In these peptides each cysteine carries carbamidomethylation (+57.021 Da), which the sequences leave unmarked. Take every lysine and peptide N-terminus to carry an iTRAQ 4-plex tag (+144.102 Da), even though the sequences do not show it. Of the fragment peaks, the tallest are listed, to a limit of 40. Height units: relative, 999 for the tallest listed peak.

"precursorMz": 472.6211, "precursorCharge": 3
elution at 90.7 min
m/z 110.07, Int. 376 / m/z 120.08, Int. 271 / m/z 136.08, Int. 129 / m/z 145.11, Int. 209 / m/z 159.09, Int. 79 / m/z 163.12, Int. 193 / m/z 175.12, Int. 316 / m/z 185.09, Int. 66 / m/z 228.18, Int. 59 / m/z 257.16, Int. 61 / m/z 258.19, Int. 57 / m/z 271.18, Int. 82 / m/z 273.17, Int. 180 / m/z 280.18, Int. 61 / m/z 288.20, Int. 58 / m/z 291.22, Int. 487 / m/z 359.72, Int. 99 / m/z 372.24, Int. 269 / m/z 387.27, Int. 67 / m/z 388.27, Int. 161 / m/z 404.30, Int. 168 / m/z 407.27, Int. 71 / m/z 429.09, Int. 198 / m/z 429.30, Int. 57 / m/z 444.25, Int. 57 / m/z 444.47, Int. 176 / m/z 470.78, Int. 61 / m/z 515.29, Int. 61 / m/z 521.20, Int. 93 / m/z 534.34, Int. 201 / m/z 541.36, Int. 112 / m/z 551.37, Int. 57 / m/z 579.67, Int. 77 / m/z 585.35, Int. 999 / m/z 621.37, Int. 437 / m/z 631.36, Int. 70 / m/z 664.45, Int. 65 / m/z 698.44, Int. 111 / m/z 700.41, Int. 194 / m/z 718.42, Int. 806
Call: QVVNIPSFIVR, probability 99%
PTMs: only the fixed ones | Theoretical neutral mass: 1414.8418 Da | Explained intensity: 55% | Bonds covered: 8 of 10 | Order not fixed by the main ion series: V3-N4, I9-V10
Assigned peaks:
b4 585.35
y6 718.42
y5 621.37
y1 175.12
F immonium 120.08
b2 372.24
y4 534.34
y6-H2O 700.41
b1 273.17
b5 698.44
y6++ 359.72
y3 387.27
internal PS 185.09
y2-NH3 257.16

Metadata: Sampled organism(s): Homo sapiens. Conditions of this sample: strain: HCT116; material: cells; health: colorectal cancer; itraq mix: metastatic clone (116, 117) vs non-metastatic parent clone (114, 115). The proteins underwent trypsin digestion. Recorded on LTQ Orbitrap Velos.